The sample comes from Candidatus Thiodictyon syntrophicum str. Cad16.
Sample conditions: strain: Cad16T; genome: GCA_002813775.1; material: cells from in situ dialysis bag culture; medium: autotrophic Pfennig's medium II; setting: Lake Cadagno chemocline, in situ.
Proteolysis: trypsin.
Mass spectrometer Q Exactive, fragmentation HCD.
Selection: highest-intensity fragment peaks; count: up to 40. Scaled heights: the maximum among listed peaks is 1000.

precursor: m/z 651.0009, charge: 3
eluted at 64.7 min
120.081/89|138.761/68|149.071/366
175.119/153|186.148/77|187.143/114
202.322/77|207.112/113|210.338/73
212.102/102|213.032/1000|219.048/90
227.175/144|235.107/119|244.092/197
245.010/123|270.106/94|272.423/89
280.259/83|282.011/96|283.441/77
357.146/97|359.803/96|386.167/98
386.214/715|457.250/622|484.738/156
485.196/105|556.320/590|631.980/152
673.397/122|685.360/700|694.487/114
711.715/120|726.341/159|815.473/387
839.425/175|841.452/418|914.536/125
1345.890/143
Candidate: APNSADLGLEAAGVEVAPNR [probable]
Modified residues: none; Monoisotopic mass: 1949.9807 Da; Precursor mass error: +0.1 ppm; Share of listed intensity explained: 44%; Backbone bonds with an ion: 8 of 19; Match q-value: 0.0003; Source protein: Glutathione-disulfide reductase (THSYN_16980, A0A2K8UA64); Location: 263-282; Order not fixed by the main ion series: A1-G8, E10-A12, G13-V14, P18-N19
Peak labels: y3 386.214, y6 685.360, y4 457.250, y5 556.320, y8 841.452, b9 839.425, b8 726.341, y1 175.119, int(PNSAD) 485.196, int(PN) 212.102